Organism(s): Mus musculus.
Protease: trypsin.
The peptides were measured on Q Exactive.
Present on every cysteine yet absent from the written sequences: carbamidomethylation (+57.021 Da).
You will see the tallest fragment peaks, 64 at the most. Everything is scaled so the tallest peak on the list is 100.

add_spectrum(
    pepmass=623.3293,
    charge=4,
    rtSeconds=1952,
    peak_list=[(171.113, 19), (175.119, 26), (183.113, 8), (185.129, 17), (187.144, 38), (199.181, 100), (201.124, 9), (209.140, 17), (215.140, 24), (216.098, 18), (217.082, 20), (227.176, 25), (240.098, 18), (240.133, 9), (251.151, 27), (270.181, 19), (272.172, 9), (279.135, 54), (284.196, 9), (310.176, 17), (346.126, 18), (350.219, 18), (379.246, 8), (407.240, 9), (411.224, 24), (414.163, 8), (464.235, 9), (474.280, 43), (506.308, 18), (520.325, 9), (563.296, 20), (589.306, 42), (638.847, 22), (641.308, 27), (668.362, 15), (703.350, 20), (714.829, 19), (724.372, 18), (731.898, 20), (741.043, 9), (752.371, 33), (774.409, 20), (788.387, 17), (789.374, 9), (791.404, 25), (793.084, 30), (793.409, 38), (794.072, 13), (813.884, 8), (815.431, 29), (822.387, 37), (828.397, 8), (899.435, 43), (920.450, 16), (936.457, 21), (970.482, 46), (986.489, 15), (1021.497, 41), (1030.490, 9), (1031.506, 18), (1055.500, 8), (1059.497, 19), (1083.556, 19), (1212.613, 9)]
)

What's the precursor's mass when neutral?
That works out to 2489.288 Da: (m/z − 1.00728) × 4.

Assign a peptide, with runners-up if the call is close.
LGVLHVGQKLEEQDEFEKTYK
Chance of being right: 0.99
Competing matches: none

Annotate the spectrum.
171.113 = b2, 270.181 = b3, 310.176 = y2, 350.219 = int(VLH), 407.240 = int(GVLH), 411.224 = y3, 520.325 = b5, 668.362 = y5, 703.350 = y17 3+, 741.043 = y18 3+, 815.431 = y6, 899.435 = y14-NH3 2+, 936.457 = y15 2+, 1059.497 = y8

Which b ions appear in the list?
b2, b3 and b5.

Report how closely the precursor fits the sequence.
The m/z should be 623.3273 in theory, so the error is +3.2 ppm.

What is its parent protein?
Phosphatidylinositol-3-phosphatase SAC1 (Sacm1l, Q9EP69), residues 415 to 435.

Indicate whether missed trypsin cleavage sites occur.
2 found, after K9 and K18.